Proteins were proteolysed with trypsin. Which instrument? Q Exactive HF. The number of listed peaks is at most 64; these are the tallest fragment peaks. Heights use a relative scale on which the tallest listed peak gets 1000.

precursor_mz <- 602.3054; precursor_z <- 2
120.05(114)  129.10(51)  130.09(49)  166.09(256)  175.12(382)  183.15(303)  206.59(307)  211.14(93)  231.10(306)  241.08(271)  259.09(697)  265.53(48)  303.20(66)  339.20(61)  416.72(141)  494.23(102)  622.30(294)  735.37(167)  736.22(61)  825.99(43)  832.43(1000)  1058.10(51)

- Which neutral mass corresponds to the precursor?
  Applying (m/z − 1.00728) × 2 yields 1202.596 Da.

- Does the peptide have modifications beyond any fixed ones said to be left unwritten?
  Negative.

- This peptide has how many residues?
  A total of 10 residues.

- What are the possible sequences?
  EEIPLQGFDR (high)

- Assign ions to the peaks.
  y(1) = 175.12 | internal-IP-CO = 183.15 | internal-IP = 211.14 | a(2) = 231.10 | b(2)-H2O = 241.08 | b(2) = 259.09 | y(7) 2+ = 416.72 | y(4) = 494.23 | y(5) = 622.30 | y(7) = 832.43

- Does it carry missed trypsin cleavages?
  Missed sites: 0.